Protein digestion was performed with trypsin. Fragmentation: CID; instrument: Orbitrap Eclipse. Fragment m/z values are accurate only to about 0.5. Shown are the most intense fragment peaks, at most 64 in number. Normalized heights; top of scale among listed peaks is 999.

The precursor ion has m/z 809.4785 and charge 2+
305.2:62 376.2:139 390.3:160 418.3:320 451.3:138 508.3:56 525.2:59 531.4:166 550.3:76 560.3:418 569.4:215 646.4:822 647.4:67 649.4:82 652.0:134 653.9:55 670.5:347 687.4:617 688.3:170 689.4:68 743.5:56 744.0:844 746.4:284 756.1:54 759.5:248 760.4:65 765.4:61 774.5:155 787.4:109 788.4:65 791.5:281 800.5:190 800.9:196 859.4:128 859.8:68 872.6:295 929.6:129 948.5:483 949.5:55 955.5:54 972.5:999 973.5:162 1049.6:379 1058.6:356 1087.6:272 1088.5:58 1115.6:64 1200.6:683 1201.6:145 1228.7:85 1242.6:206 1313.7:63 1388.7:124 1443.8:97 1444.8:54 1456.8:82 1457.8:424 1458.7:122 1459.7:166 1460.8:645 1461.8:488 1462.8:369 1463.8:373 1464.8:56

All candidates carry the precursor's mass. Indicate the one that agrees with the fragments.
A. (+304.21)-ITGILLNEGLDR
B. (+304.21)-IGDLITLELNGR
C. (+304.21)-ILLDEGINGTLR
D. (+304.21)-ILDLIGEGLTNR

It's D: (+304.21)-ILDLIGEGLTNR. Looking at matched b and y ions, we get 6 for A, 3 for B, 9 for C and 18 for D.

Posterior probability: 99%
Interpreted peaks: y(5) 560.3, y(7) 746.4, y(8) 859.4, y(9) 972.5, y(10) 1087.6, y(11) 1200.6, b(1) 418.3, b(2) 531.4, b(3) 646.4, b(4) 759.5, b(5) 872.6, b(6) 929.6, b(7) 1058.6, b(8) 1115.6, b(9) 1228.7, b(11) 1443.8, y(9)-NH3 955.5, a(1) or y(3) 390.3, prec-H2O^2 800.5, b(3) M+1 647.4, b(4) M+1 760.4, y(9) M+1 973.5, y(10) M+1 1088.5, y(11) M+1 1201.6, b(11) M+1 1444.8